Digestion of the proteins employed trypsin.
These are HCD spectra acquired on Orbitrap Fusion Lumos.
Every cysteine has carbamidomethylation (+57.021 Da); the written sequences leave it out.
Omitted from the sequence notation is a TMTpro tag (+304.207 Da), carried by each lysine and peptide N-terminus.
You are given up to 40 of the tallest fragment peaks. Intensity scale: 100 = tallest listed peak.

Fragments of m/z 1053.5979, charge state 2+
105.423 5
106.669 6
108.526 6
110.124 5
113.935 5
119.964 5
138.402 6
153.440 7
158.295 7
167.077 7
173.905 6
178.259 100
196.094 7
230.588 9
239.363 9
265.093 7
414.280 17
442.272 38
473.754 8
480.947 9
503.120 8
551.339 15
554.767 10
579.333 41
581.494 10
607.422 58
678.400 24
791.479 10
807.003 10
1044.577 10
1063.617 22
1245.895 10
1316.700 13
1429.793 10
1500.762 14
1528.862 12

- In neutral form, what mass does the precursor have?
  First m/z − 1.00728, then × 2: 2105.181 Da.

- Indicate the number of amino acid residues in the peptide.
  It contains 12 residues.

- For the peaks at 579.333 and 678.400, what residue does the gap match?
  A residue mass of 99.068, that of valine (V), matches the observed gap of 99.067.

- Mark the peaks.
  m/z 607.422: y2
m/z 1063.617: y6
m/z 442.272: b1
m/z 579.333: b2
m/z 678.400: b3
m/z 791.479: b4
m/z 414.280: a1
m/z 551.339: a2

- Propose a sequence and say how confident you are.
  HHVLHDQNVDKR, probability 99%